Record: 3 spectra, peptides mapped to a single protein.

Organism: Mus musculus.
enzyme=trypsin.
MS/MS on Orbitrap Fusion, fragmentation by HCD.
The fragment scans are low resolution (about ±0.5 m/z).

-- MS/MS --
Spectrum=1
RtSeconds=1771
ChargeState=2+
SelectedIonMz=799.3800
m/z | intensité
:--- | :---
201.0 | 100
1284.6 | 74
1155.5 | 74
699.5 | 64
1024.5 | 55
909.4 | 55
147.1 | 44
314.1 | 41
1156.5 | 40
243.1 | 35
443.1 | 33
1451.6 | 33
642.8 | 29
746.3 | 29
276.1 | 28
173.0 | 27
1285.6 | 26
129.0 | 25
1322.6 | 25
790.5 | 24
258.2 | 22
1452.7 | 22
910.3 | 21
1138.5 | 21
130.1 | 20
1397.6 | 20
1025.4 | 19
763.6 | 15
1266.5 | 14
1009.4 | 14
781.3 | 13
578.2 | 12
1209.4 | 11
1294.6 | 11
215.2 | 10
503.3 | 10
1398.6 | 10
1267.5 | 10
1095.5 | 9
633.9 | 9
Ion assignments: 129.0 = y1-H2O, 147.1 = y1, 173.0 = a2, 201.0 = b2, 258.2 = y2-H2O, 276.1 = y2, 314.1 = b3, 443.1 = b4, 503.3 = y4, 578.2 = y9^2, 633.9 = y10-H2O^2, 642.8 = y10^2, 699.5 = y11^2, 746.3 = y6, 790.5 = precursor-H2O^2, 909.4 = y7, 910.3 = y7 isotope, 1024.5 = y8, 1025.4 = y8 isotope, 1095.5 = b9, 1138.5 = y9-NH3, 1155.5 = y9, 1156.5 = y9 isotope, 1209.4 = b10, 1266.5 = y10-H2O, 1284.6 = y10, 1285.6 = y10 isotope, 1294.6 = a11, 1322.6 = b11, 1397.6 = y11, 1398.6 = y11 isotope, 1451.6 = b12, 1452.7 = b12 isotope
What it could be:
1) AEIEMDYSRNLEK - 99%

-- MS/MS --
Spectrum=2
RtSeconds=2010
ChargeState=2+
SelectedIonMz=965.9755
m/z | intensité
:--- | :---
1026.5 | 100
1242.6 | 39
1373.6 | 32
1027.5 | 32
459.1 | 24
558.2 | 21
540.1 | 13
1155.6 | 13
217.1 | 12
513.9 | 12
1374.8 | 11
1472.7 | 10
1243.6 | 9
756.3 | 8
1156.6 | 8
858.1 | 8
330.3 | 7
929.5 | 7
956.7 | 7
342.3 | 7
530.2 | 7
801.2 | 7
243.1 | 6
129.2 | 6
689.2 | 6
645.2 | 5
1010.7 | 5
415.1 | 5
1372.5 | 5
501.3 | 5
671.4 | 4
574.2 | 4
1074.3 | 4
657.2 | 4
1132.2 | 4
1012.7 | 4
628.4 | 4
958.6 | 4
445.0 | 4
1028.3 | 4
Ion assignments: 217.1 = b2, 459.1 = b4, 513.9 = y9^2, 530.2 = a5, 540.1 = b5-H2O, 558.2 = b5, 574.2 = y5, 671.4 = b6-H2O, 689.2 = b6, 801.2 = y14^2, 858.1 = y15^2, 929.5 = y8, 1026.5 = y9, 1027.5 = y9 isotope, 1155.6 = y10, 1156.6 = y10 isotope, 1242.6 = y11, 1243.6 = y11 isotope, 1373.6 = y12, 1374.8 = y12 isotope, 1472.7 = y13
What it could be:
1) SEIEVMSEPPEEKVTAR - 99%

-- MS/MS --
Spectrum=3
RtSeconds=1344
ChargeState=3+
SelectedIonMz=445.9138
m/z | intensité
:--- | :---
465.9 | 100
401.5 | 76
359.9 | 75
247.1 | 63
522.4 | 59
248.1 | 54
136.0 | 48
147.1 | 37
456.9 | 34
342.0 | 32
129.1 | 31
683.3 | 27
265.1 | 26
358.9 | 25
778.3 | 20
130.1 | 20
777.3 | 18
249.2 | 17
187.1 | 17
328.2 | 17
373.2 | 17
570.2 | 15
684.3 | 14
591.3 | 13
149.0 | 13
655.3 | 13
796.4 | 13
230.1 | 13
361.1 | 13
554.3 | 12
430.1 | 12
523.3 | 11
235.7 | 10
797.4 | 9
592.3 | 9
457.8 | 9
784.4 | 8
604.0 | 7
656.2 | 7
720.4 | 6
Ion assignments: 129.1 = y1-H2O, 136.0 = immonium Y, 147.1 = y1, 230.1 = y2-H2O, 265.1 = a2, 373.2 = y6^2, 401.5 = y7^2, 465.9 = y8^2, 522.4 = y9^2, 604.0 = y10^2, 720.4 = a6
What it could be:
1) EYLEGRNLITK - 99%

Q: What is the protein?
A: SLIT-ROBO Rho GTPase-activating protein 2 (Srgap2, Q91Z67).

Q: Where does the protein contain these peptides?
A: AEIEMDYSRNLEK (57-69), EYLEGRNLITK (456-466), SEIEVMSEPPEEKVTAR (799-815).

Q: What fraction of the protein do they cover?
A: Of 1071 residues, they cover 41 (4%).